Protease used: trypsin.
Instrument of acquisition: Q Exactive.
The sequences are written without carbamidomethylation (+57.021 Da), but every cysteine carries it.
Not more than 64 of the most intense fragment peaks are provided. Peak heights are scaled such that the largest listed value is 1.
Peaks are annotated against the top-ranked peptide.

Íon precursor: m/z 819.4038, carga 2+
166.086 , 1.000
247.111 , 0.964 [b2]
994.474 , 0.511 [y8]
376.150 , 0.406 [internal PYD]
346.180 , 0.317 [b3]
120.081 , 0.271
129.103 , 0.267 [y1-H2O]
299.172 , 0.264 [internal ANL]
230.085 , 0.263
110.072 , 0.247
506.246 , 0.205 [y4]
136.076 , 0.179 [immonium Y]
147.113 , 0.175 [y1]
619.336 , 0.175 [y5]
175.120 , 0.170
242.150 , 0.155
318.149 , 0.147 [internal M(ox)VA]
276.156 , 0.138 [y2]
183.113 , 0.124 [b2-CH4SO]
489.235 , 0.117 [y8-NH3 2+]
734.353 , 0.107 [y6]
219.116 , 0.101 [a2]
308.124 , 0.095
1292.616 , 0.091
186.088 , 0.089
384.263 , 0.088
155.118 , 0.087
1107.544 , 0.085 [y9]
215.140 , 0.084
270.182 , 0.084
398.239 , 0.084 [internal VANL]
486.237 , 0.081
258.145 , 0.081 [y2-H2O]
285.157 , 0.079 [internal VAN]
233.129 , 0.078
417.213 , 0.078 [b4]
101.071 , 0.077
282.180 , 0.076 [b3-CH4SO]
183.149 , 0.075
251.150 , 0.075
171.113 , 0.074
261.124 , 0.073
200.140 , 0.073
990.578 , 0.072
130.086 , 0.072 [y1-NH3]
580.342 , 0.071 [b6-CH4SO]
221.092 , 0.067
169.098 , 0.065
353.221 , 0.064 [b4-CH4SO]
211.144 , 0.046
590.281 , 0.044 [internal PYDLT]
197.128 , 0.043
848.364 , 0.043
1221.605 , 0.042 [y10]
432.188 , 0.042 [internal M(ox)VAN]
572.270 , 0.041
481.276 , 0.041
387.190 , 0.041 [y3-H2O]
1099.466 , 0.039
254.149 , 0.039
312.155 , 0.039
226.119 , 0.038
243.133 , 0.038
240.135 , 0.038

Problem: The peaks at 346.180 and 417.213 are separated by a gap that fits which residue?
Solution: The difference is 71.033, which corresponds to alanine (A), residue mass 71.037.

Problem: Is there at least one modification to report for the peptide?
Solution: Yes. On the peptide: oxidation on M2.

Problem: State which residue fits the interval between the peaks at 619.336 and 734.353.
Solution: Measured gap 115.017 versus residue mass 115.027: a match to aspartate (D).

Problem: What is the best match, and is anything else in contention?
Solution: VM(ox)VANLPYDLTEEK, probability 99%

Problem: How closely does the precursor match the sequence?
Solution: With a calculated m/z of 819.4082, the error comes to -5.4 ppm.